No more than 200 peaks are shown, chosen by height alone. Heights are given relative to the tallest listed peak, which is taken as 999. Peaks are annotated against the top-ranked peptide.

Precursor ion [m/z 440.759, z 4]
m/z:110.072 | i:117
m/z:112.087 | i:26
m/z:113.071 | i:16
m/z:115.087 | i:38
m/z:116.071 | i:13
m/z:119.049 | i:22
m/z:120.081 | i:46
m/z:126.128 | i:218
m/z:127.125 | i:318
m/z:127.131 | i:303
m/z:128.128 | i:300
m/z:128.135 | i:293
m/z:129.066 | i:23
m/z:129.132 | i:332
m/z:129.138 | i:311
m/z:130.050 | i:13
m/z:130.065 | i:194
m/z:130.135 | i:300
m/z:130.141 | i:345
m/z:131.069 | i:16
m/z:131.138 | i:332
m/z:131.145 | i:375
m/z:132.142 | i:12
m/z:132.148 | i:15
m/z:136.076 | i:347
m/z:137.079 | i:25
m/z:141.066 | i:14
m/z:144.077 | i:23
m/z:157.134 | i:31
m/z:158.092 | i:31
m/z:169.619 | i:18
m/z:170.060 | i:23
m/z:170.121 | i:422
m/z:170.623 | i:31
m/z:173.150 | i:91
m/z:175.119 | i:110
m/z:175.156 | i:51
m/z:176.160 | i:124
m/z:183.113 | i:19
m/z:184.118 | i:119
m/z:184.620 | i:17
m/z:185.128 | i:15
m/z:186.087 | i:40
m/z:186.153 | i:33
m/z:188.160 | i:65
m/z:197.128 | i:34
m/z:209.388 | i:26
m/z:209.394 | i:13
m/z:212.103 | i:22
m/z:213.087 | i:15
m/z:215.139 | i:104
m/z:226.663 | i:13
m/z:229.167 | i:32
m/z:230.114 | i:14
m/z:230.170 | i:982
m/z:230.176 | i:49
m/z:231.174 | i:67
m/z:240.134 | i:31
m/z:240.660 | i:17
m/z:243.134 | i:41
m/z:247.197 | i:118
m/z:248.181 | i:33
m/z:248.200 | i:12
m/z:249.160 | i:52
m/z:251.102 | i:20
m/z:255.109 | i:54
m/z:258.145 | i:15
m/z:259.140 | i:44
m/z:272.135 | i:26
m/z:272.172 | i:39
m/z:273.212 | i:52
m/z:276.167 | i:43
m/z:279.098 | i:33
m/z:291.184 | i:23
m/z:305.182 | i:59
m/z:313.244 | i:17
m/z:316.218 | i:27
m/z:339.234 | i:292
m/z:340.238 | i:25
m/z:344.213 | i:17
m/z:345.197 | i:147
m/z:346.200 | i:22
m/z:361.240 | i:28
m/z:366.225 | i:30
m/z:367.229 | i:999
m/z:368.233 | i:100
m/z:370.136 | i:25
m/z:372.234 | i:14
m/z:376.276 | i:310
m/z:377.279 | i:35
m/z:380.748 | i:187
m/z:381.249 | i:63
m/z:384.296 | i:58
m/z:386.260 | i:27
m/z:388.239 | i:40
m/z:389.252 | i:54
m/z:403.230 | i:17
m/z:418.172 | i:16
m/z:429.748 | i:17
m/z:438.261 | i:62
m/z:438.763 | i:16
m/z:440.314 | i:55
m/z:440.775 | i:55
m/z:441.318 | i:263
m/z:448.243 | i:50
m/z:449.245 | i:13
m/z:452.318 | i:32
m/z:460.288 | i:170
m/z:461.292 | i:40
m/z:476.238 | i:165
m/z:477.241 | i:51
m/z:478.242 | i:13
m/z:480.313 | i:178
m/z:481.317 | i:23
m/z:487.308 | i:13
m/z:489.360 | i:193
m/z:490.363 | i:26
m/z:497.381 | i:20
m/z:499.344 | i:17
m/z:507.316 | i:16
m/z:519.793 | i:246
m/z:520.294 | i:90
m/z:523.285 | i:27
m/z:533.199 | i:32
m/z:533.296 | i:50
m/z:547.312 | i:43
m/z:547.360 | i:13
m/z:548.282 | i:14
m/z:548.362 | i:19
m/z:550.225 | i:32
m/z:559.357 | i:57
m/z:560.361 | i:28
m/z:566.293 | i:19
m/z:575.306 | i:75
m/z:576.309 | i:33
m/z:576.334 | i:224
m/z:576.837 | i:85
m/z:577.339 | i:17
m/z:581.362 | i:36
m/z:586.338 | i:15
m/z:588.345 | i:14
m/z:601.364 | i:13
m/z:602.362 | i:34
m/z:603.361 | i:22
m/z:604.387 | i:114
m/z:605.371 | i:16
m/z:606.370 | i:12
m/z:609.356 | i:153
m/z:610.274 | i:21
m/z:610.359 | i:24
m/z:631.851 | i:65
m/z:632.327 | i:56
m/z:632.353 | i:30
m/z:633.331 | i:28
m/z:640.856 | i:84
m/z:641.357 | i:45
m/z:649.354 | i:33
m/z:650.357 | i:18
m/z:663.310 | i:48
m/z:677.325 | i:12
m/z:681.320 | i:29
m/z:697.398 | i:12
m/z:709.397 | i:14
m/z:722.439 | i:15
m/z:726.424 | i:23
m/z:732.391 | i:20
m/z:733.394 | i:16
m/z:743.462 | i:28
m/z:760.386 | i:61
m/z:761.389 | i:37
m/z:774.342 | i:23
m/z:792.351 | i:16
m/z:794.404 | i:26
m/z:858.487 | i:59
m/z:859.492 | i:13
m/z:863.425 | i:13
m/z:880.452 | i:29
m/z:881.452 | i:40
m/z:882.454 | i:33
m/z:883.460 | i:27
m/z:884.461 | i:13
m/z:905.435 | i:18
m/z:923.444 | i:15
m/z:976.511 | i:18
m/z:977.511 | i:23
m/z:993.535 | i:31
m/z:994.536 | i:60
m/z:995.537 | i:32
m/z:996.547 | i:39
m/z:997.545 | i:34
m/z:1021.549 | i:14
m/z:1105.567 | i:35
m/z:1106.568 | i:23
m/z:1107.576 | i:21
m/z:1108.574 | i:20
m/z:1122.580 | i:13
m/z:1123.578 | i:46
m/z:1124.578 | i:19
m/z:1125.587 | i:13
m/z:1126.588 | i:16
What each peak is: y1 at 376.28; y2 at 489.36; y3 at 604.39; y4++ at 380.75; y5++ at 438.26; y6++ at 519.79; y7++ at 576.33; y8++ at 640.86; y9++ at 697.40; b1 at 367.23; b1++ at 184.12; b2 at 480.31; b2++ at 240.66; b3 at 609.36; b3++ at 305.18; b4 at 722.44; y4-NH3 at 743.46; y4-NH3++ at 372.23; y5-NH3 at 858.49; y5-NH3++ at 429.75; y6-NH3 at 1021.55; y8-H2O++ at 631.85; a1 at 339.23; a2 at 452.32; a3 at 581.36; int(LE-CO) at 215.14; int(LE) at 243.13; int(YD-CO) at 251.10; int(DR) at 272.14; int(YD) at 279.10; int(LYDR) at 548.28; int(YDRD) at 550.23; immonium H at 110.07; immonium R-NH3 at 112.09; immonium Y at 136.08; intact tag at 230.17; tag reporter at 126.13; tag reporter at 127.13; tag reporter at 127.13; tag reporter at 128.13; tag reporter at 128.14; tag reporter at 129.13; tag reporter at 129.14; tag reporter at 130.14; tag reporter at 130.14; tag reporter at 131.14; tag reporter at 131.15; tag reporter 13C at 132.14; tag reporter 13C at 132.15; immonium Y 13C at 137.08; b1++ 13C at 184.62; intact tag 13C at 231.17; a1 13C at 340.24; b1 13C at 368.23; y1 13C at 377.28; y4++ 13C at 381.25; y5++ 13C at 438.76; b2 13C at 481.32; y2 13C at 490.36; y6++ 13C at 520.29; y7++ 13C at 576.84; y7++ 13C2 at 577.34; b3 13C at 610.36; y8-H2O++ 13C at 632.35; y8++ 13C at 641.36; y5-NH3 13C at 859.49
Ranking:
#1 [+229.1629]-HLELYDRDLK[+229.1629], 99%
Mods: a TMT 6/10/11-plex tag on the N-terminus and a TMT 6/10/11-plex tag on K10; Formula: C74[13C]8H132N18[15N]2O22; Calculated mass: 1759.0034 Da; Bonds covered: 9 of 9; Organism: Homo sapiens
Looks chimeric with: [+229.1629]-DMVGQVAITR, 3+, precursor 440.25. Ions: y1 at 175.12; y2 at 276.17; y3 at 389.25; y4 at 460.29; b2 at 476.24; y5 at 559.36; b3 at 575.31; b4 at 632.33; b5 at 760.39

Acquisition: The sample under study is from Homo sapiens. Recorded for this sample: run type: fraction series; material: cells; fraction: 4. Protease for the digest: trypsin. For these measurements the instrument was Q Exactive HF and fragmentation was done by HCD.